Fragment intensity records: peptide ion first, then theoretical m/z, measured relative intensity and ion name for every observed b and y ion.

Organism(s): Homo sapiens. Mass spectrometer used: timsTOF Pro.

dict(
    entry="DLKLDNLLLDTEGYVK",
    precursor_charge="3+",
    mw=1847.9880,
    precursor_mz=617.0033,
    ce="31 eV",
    ms2=[(246.181,71,"y2"),(357.213,87,"b3"),(409.245,57,"y3"),(466.266,85,"y4"),(470.297,84,"b4"),(585.324,85,"b5"),(595.309,41,"y5"),(690.356,30,"y12++"),(696.356,62,"y6"),(699.367,97,"b6"),(811.383,11,"y7"),(812.451,100,"b7"),(924.467,70,"y8"),(925.535,30,"b8"),(1037.551,63,"y9")]
)

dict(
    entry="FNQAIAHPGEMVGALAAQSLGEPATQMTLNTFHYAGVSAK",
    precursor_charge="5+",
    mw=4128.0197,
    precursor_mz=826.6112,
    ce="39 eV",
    ms2=[(262.119,30,"b2"),(305.182,44,"y3"),(348.190,52,"y7++"),(390.177,100,"b3"),(404.250,34,"y4"),(461.214,36,"b4"),(461.272,30,"y5"),(532.309,28,"y6"),(598.779,58,"b11++"),(645.336,52,"b6"),(676.824,53,"b13++"),(695.372,42,"y7"),(704.865,32,"y13++"),(712.343,35,"b14++"),(768.885,52,"b15++"),(770.385,28,"y14++"),(782.394,46,"b7"),(832.431,44,"y8"),(834.414,42,"y15++"),(920.457,54,"y17++"),(947.467,37,"b19++"),(968.983,36,"y18++"),(1033.504,16,"y19++"),(1062.015,10,"y20++"),(1080.547,24,"y10"),(1194.590,35,"y11"),(1196.552,13,"b11"),(1408.722,12,"y13")]
)

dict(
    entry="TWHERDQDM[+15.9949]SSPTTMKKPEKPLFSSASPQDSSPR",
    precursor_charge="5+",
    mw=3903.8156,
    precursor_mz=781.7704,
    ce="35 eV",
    ms2=[(288.134,83,"b2"),(393.691,54,"y7++"),(425.193,44,"b3"),(437.207,61,"y8++"),(446.236,44,"y4"),(561.263,32,"y5"),(689.321,57,"y6"),(786.374,55,"y7"),(794.328,68,"b13++"),(825.364,43,"b6"),(873.406,100,"y8"),(915.455,41,"y17++"),(944.443,22,"y9"),(1118.507,28,"y11")]
)